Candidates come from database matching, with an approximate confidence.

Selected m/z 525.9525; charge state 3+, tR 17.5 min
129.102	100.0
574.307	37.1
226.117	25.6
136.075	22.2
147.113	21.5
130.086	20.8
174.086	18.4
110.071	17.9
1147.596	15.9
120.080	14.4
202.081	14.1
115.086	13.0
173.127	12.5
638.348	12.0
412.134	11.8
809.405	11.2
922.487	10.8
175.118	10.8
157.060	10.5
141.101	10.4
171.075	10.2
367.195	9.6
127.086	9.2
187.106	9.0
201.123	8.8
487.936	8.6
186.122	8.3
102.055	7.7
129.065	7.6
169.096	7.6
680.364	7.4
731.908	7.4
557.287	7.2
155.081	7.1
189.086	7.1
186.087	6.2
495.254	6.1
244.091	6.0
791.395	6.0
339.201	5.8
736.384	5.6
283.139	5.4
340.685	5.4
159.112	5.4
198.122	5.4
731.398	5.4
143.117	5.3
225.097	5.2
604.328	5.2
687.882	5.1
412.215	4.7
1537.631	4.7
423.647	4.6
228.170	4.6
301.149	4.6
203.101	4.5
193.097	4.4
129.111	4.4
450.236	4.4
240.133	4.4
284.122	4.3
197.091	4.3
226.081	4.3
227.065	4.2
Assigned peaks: {"y(1) +K": 147.113, "y(3) +GY": 367.195, "y(4) +Q": 495.254, "y(5) +K(+57.02)": 680.364, "y(5)^2": 340.685, "y(6) +E": 809.405, "y(7) +L": 922.487, "y(9) +PQ": 1147.596, "y(9)^2": 574.307, "y(10)^2 +K": 638.348, "y(11)^2 +V": 687.882, "y(12)^2 +S": 731.398, "y(12)^3": 487.936, "b(2) +NS": 202.081, "b(3) +V": 301.149, "y(1)-H2O": 129.102, "y(1)-NH3": 130.086, "y(6)-H2O": 791.395, "b(3)-H2O": 283.139, "b(3)-NH3": 284.122, "b(4)-NH3": 412.215, "a(2)": 174.086, "internal PQL": 339.201, "imm E": 102.055, "imm Y": 136.075}
Proposed sequence: NSVKPQLEK(+57.02)QGYK
Posterior probability: 90%
Next best: n/a
Mods: carbamidomethylation on K9
Theoretical neutral mass: 1574.8417 Da
Mass error: -3.8 ppm
Intensity explained: 54%
Bond coverage: 10 of 12
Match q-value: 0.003
Neutral mass: 1574.836 Da

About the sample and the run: The proteins had been digested by trypsin. The peptide ions were fragmented by HCD; the mass spectrometer was Q Exactive.